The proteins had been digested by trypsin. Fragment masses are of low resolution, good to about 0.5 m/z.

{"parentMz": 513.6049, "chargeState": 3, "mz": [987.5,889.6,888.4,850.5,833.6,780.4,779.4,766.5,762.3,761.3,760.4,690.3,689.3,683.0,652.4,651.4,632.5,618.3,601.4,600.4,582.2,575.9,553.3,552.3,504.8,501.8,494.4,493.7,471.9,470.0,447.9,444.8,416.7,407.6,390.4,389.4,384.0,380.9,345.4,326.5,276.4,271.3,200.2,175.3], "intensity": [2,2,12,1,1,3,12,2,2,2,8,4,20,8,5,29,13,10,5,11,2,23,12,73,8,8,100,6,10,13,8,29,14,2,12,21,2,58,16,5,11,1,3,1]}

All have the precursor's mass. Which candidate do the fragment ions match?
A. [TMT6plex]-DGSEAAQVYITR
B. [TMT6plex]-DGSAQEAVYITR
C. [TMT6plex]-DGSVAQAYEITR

Final answer: A, [TMT6plex]-DGSEAAQVYITR.

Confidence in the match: 0.99
Fragment annotation: 494.4 is b8^2+; 552.3 is y4; 380.9 is b6^2+; 444.8 is b7^2+; 651.4 is y5; 575.9 is b9^2+; 389.4 is y3; 689.3 is b5; 345.4 is b5^2+ or b1; 632.5 is b10^2+; 553.3 is y4 M+1; 779.4 is y6; 888.4 is b7; 600.4 is b4-H2O; 618.3 is b4; 683.0 is b11^2+; 760.4 is b6; 601.4 is b4-H2O M+1; 652.4 is y5 M+1; 326.5 is y5^2+; 690.3 is b5 M+1; 780.4 is y6 M+1; 889.6 is b7 M+1; 761.3 is b6 M+1; 987.5 is b8; 850.5 is y7